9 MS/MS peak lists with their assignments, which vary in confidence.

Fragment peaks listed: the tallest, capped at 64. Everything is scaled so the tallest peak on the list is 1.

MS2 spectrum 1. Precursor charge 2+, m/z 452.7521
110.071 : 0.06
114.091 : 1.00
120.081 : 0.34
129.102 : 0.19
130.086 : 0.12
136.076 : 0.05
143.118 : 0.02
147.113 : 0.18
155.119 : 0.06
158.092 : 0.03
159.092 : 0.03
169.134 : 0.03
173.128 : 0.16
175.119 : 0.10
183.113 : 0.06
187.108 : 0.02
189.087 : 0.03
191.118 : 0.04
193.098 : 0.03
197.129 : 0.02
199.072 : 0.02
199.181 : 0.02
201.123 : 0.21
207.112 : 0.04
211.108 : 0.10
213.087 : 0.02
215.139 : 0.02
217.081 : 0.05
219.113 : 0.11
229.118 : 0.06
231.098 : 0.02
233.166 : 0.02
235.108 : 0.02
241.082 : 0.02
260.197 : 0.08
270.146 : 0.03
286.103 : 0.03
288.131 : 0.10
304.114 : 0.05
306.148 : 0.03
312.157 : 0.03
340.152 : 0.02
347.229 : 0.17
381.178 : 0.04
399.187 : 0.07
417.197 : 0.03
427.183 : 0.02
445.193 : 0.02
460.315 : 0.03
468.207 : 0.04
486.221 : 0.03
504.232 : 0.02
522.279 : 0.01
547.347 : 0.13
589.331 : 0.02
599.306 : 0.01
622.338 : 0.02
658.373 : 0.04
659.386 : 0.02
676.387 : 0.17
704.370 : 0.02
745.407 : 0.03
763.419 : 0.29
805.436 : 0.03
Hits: {"[+42.0106]-VSESLSLK": "probable, 85%", "other": "unlikely, 15%"}
Precursor mass error: -1.8 ppm
Protein: Alpha-2-macroglobulin (A2M, Q7SIH1)
Measured neutral mass: 903.490 Da
Order not fixed by the main ion series: none
Assignments: 114.091 -> a1, 763.419 -> y7, 201.123 -> a2, 129.102 -> y1-H2O, 147.113 -> y1, 676.387 -> y6, 347.229 -> y3, 547.347 -> y5, 130.086 -> y1-NH3, 211.108 -> b2-H2O, 260.197 -> y2, 229.118 -> b2, 304.114 -> internal-SES, 217.081 -> internal-SE, 658.373 -> y6-H2O, 286.103 -> internal-SES-H2O, 745.407 -> y7-H2O, 460.315 -> y4, 417.197 -> a4, 189.087 -> internal-SE-CO, 199.072 -> internal-SE-H2O, 340.152 -> b3-H2O, 427.183 -> b4-H2O, 445.193 -> b4

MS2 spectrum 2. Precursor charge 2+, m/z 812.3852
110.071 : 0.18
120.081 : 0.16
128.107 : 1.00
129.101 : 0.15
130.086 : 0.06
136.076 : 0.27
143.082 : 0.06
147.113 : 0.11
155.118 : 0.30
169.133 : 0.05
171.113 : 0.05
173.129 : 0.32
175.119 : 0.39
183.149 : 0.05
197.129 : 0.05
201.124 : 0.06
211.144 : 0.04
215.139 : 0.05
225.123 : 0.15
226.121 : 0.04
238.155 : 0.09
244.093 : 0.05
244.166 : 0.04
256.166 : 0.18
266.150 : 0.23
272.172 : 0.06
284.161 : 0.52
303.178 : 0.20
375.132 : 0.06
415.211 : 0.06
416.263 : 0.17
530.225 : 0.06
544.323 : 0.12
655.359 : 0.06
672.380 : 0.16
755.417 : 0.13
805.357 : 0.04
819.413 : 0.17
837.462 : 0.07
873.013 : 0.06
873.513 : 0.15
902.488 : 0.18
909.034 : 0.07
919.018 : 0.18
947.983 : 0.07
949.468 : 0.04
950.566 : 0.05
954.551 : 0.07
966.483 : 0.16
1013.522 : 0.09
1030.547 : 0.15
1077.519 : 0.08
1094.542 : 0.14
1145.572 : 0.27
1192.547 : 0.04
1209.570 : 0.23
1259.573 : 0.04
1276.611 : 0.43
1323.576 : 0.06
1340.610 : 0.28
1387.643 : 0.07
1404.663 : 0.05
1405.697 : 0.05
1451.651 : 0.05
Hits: {"[+42.0106]-IQMDQFM[+15.9949]QQLQR": "probable, 85%", "other": "unlikely, 15%"}
Precursor mass error: +0.8 ppm
Protein: Laminin subunit gamma-2 (LAMC2, Q13753)
Measured neutral mass: 1622.756 Da
Order not fixed by the main ion series: I1-Q2
Assignments: 128.107 -> a1, 284.161 -> b2, 1276.611 -> y10-CH4SO, 175.119 -> y1, 1340.610 -> y10, 1145.572 -> y9-CH4SO, 266.150 -> b2-H2O, 1209.570 -> y9, 303.178 -> y2, 902.488 -> y7-CH4SO, 256.166 -> a2, 819.413 -> y6, 416.263 -> y3, 966.483 -> y7, 120.081 -> immonium F, 672.380 -> y5, 1030.547 -> y8-CH4SO, 1094.542 -> y8, 755.417 -> y6-CH4SO, 544.323 -> y4, 1077.519 -> y8-NH3, 375.132 -> internal-QMD, 655.359 -> y5-NH3, 530.225 -> b4, 1323.576 -> y10-NH3, 1404.663 -> y11-CH4SO, 244.093 -> internal-DQ, 1451.651 -> y11-NH3, 805.357 -> b6, 1192.547 -> y9-NH3

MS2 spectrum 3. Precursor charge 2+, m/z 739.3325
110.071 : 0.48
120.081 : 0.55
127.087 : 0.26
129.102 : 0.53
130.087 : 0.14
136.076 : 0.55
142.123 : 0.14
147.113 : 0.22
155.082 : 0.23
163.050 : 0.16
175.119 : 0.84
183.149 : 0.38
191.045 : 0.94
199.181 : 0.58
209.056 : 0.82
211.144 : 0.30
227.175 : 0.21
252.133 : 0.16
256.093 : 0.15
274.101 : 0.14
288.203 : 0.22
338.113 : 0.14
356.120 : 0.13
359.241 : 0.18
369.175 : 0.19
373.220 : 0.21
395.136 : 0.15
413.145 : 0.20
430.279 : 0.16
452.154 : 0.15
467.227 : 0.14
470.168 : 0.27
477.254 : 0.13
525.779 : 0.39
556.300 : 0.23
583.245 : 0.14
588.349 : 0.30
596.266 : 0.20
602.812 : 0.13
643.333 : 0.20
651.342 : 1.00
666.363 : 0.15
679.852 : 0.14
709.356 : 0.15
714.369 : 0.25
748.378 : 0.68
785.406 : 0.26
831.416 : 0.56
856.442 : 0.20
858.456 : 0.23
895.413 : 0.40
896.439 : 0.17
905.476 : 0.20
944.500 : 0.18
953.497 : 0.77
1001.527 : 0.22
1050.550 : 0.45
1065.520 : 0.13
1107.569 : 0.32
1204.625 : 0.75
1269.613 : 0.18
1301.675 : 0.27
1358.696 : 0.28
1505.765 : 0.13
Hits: {"EGFGGLM[+15.9949]C[+57.0215]SAAAIR and a sodium ion in place of a proton (+21.982 Da), position not fixed by the fragments": "probable, 90%"}
Protein: Laminin subunit beta-3 (LAMB3, Q13751)
Measured neutral mass: 1476.650 Da
Assignments: 191.045 -> b2-H2O, 175.119 -> y1, 209.056 -> b2, 748.378 -> y7, 831.416 -> y8-CH4SO, 120.081 -> immonium F, 895.413 -> y8, 588.349 -> y6, 470.168 -> b5, 288.203 -> y2, 1001.527 -> y10-CH4SO, 413.145 -> b4, 944.500 -> y9-CH4SO, 1269.613 -> y12, 359.241 -> y3, 430.279 -> y4, 452.154 -> b5-H2O, 395.136 -> b4-H2O, 338.113 -> b3-H2O, 583.245 -> b6, 1065.520 -> y10, 356.120 -> b3

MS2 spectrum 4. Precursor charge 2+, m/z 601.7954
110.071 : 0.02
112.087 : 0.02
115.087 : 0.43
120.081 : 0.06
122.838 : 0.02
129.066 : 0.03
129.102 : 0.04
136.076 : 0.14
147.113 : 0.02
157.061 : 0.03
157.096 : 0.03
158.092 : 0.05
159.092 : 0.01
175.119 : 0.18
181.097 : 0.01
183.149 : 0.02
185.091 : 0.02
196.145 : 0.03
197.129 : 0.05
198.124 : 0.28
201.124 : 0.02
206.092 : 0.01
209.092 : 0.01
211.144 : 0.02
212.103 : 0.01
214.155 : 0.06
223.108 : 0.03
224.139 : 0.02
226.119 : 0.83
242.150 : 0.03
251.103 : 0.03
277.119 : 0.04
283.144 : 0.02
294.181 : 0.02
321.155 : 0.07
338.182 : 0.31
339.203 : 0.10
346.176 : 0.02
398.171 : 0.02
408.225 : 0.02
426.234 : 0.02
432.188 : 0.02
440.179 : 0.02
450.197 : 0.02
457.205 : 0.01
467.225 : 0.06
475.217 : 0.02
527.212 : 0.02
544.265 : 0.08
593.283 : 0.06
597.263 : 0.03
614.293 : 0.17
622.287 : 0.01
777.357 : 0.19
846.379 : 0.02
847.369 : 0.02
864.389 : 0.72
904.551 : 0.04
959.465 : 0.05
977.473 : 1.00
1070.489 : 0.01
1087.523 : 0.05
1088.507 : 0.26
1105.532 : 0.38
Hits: {"PQLSYFEYR": "confident, 99%"}
Precursor mass error: -0.4 ppm
Protein: Laminin subunit gamma-2 (LAMC2, Q13753)
Measured neutral mass: 1201.576 Da
Order not fixed by the main ion series: none
Assignments: 977.473 -> y7, 226.119 -> b2, 864.389 -> y6, 1105.532 -> y8, 338.182 -> y2, 198.124 -> a2, 1088.507 -> y8-NH3, 777.357 -> y5, 175.119 -> y1, 614.293 -> y4, 136.076 -> immonium Y, 339.203 -> b3, 544.265 -> y8-H2O++, 321.155 -> y2-NH3, 467.225 -> y3, 120.081 -> immonium F, 214.155 -> internal-QL-CO, 593.283 -> precursor-NH3++, 158.092 -> y1-NH3, 959.465 -> y7-H2O, 1087.523 -> y8-H2O, 277.119 -> internal-FE, 223.108 -> internal-SY-CO, 597.263 -> y4-NH3, 242.150 -> internal-QL, 251.103 -> internal-SY, 527.212 -> internal-SYFE, 846.379 -> y6-H2O, 408.225 -> b4-H2O, 426.234 -> b4, 440.179 -> internal-YFE, 847.369 -> y6-NH3, 398.171 -> internal-SYF, 201.124 -> internal-LS, 450.197 -> y3-NH3, 112.087 -> immonium R-NH3, 209.092 -> b2-NH3

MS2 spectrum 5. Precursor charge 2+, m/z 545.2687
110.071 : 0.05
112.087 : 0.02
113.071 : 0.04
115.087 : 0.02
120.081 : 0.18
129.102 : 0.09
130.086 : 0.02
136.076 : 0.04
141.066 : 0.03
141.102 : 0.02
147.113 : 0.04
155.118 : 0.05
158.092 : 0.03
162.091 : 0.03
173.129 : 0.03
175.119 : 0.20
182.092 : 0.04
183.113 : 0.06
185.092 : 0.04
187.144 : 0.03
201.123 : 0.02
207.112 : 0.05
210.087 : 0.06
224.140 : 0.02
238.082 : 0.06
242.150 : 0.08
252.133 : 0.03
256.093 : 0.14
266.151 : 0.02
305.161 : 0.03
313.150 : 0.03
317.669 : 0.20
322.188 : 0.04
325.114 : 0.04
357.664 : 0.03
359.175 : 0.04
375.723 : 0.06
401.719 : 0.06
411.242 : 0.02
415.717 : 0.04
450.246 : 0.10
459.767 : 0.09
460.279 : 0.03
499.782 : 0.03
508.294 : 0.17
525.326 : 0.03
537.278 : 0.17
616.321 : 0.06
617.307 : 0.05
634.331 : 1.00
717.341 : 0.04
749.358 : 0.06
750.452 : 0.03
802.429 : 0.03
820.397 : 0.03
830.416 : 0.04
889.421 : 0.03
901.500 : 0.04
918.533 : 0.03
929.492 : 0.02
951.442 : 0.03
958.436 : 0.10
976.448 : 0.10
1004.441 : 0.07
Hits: {"ISS[-18.0106]ADPSGAFR": "probable, 85%", "IS[-18.0106]SADPSGAFR": "unlikely, 5%"}
Precursor mass error: -2.0 ppm
Protein: Laminin subunit beta-3 (LAMB3, Q13751)
Measured neutral mass: 1088.523 Da
Order not fixed by the main ion series: G8-A9
Assignments (top candidate): 634.331 -> y6, 175.119 -> y1, 317.669 -> y6++, 120.081 -> immonium F, 537.278 -> y5, 256.093 -> internal-S[-18.0106]AD, 450.246 -> y4, 976.448 -> y10, 958.436 -> y10-H2O, 242.150 -> a3, 749.358 -> y7, 183.113 -> b2-H2O, 616.321 -> y6-H2O, 238.082 -> internal-S[-18.0106]AD-H2O, 617.307 -> y6-NH3, 113.071 -> internal-S[-18.0106]A-CO, 185.092 -> internal-PS, 322.188 -> y2, 173.129 -> a2, 141.066 -> internal-S[-18.0106]A, 313.150 -> internal-PSGA, 889.421 -> y9, 820.397 -> y8, 252.133 -> b3-H2O, 158.092 -> y1-NH3, 305.161 -> y2-NH3, 201.123 -> b2, 112.087 -> immonium R-NH3

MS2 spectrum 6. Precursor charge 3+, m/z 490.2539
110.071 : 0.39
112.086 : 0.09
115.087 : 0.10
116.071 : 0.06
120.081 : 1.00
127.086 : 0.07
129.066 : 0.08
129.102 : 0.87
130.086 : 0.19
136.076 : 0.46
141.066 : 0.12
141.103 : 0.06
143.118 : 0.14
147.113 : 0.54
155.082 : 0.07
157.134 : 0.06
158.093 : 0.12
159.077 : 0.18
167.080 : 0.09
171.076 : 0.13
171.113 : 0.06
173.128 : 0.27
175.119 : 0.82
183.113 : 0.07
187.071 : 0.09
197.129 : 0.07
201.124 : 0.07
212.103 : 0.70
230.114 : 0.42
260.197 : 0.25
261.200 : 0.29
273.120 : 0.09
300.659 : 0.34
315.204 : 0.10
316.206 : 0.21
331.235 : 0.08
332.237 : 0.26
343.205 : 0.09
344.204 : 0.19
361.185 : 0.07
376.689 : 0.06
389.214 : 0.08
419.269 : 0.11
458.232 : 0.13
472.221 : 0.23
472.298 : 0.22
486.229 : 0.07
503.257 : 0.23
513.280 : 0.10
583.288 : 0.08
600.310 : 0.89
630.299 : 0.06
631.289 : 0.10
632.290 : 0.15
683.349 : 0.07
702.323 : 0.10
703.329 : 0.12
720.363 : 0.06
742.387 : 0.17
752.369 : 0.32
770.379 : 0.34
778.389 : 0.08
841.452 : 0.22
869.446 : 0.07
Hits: {"GLRGEP[+15.9949]GSVPNVDR": "likely, 70%", "other": "unlikely, 30%"}
Measured neutral mass: 1467.740 Da
Assignments: 600.310 -> y5, 175.119 -> y1, 770.379 -> b8, 300.659 -> y5++, 752.369 -> b8-H2O, 503.257 -> y4, 841.452 -> a9, 742.387 -> a8, 143.118 -> a2, 158.093 -> y1-NH3, 513.280 -> b5, 112.086 -> immonium R-NH3, 273.120 -> y2-NH3, 389.214 -> y3, 583.288 -> y5-NH3, 486.229 -> y4-NH3, 869.446 -> b9, 683.349 -> b7, 376.689 -> b8-H2O++, 171.113 -> b2

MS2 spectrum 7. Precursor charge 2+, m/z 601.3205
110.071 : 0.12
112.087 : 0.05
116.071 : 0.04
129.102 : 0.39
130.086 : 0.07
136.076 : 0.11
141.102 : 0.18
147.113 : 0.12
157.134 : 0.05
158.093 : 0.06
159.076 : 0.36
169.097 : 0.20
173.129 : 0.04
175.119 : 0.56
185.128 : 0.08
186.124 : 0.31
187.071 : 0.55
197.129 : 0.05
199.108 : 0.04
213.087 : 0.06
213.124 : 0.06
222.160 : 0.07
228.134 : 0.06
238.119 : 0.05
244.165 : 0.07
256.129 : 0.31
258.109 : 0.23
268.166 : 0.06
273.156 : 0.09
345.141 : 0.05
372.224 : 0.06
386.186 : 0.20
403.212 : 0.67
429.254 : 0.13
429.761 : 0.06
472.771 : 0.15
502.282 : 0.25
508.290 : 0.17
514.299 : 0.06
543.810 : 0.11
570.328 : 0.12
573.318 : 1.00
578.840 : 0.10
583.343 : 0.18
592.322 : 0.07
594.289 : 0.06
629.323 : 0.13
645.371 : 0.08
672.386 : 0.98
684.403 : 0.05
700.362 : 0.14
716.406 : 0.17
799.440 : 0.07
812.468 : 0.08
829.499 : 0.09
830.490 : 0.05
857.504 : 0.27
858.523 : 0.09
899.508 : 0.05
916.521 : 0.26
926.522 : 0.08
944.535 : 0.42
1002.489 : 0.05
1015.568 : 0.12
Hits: {"DAASK[+57.0215]VAVPMR": "probable, 90%"}
Precursor mass error: -1.7 ppm
Protein: Laminin subunit alpha-3 (LAMA3, Q16787)
Measured neutral mass: 1200.626 Da
Order not fixed by the main ion series: P9-M10
Assignments: 573.318 -> y5, 672.386 -> y6, 403.212 -> y3, 175.119 -> y1, 187.071 -> b2, 944.535 -> y8, 159.076 -> a2, 857.504 -> y7, 502.282 -> y4, 258.109 -> b3, 386.186 -> y3-NH3, 508.290 -> y9++, 472.771 -> y8++, 700.362 -> b7, 429.254 -> y7++, 629.323 -> b6, 1015.568 -> y9, 543.810 -> y10++, 273.156 -> internal-SK[+57.0215], 926.522 -> y8-H2O, 592.322 -> precursor-H2O++, 268.166 -> internal-AVP, 158.093 -> y1-NH3, 372.224 -> internal-SK[+57.0215]V, 197.129 -> internal-VP, 345.141 -> b4, 112.087 -> immonium R-NH3

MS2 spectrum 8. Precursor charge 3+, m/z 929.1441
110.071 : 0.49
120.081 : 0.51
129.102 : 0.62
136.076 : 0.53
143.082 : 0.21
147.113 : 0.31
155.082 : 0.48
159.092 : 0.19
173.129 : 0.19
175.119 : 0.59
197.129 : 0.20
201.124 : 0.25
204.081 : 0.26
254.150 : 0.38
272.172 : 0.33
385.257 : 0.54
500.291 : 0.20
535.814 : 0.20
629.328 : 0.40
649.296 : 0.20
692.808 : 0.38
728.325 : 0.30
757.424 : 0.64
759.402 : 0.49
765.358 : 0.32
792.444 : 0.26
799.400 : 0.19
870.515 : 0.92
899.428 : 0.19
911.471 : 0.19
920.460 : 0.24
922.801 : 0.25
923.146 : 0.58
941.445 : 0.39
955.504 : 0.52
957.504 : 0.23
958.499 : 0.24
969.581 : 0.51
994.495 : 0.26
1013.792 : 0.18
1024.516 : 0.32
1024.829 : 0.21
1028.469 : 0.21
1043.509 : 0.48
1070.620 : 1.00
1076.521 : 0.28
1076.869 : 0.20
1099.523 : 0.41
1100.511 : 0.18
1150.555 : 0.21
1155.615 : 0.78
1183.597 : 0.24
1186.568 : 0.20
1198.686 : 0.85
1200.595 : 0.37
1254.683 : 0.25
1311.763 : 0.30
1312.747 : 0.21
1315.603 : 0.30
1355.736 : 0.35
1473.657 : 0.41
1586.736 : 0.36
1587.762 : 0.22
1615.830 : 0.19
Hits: {"AAEDAANRAASASESALQTVIKEDLPR at M+1": "confident, 99%"}
Protein: Laminin subunit alpha-3 (LAMA3, Q16787)
Measured neutral mass: 2784.410 Da (M+1 peak)
Order not fixed by the main ion series: E3-A10, S15-A16
Assignments: 1070.620 -> y9, 870.515 -> y7, 1198.686 -> y10, 1155.615 -> y22-NH3++, 757.424 -> y6, 175.119 -> y1, 923.146 -> precursor-NH3+++, 385.257 -> y3, 969.581 -> y8, 1473.657 -> b16, 1099.523 -> b12, 629.328 -> y5, 941.445 -> b10, 692.808 -> b15-H2O++, 1200.595 -> b24++, 1586.736 -> b17, 272.172 -> y2, 1311.763 -> y11, 1315.603 -> b14, 728.325 -> b16-H2O++, 922.801 -> precursor-H2O+++, 201.124 -> internal-TV, 143.082 -> b2, 1028.469 -> b11, 1186.568 -> b13, 500.291 -> y4, 535.814 -> y9++, 649.296 -> b14-H2O++, 899.428 -> b19-H2O++, 173.129 -> internal-TV-CO

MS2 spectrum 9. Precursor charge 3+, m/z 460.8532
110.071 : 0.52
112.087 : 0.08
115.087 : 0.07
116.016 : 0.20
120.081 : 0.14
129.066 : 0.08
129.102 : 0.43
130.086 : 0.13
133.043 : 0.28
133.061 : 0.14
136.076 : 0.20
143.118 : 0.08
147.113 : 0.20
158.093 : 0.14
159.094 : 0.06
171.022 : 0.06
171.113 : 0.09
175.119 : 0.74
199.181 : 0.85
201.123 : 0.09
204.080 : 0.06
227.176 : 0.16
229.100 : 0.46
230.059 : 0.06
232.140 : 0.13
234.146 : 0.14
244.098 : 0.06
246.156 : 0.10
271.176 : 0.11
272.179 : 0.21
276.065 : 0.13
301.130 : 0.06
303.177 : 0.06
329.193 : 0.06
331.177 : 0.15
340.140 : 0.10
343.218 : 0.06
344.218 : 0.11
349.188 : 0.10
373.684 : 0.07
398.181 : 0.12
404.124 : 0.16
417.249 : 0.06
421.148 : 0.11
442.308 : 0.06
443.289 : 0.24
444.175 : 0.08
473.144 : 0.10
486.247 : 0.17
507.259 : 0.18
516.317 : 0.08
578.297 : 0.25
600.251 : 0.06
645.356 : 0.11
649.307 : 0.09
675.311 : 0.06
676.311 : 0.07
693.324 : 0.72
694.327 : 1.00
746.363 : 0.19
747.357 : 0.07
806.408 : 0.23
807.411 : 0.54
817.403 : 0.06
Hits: {"C[+57.0215]DQC[+57.0215]APYHW[+15.9949]K": "likely, 75%", "other": "unlikely, 25%"}
Measured neutral mass: 1379.538 Da
Assignments: 110.071 -> immonium H, 129.102 -> y1-H2O, 133.043 -> a1, 136.076 -> immonium Y, 147.113 -> y1, 746.363 -> y5, 486.247 -> y3, 404.124 -> b3, 331.177 -> y2-H2O, 130.086 -> y1-NH3, 276.065 -> b2, 398.181 -> internal-PYH, 349.188 -> y2, 649.307 -> y4, 373.684 -> y5++, 159.094 -> immonium W, 817.403 -> y6

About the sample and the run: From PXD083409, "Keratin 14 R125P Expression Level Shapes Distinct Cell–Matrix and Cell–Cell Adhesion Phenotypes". Sample source (organism): Homo sapiens. Sample details: material: integrin adhesion complexes from keratinocytes; time: 72 h culture; extract: DTBP-crosslinked integrin adhesion complex isolation, in-gel trypsin digestion. Digestion enzyme: trypsin. The spectra were recorded on Q Exactive HF.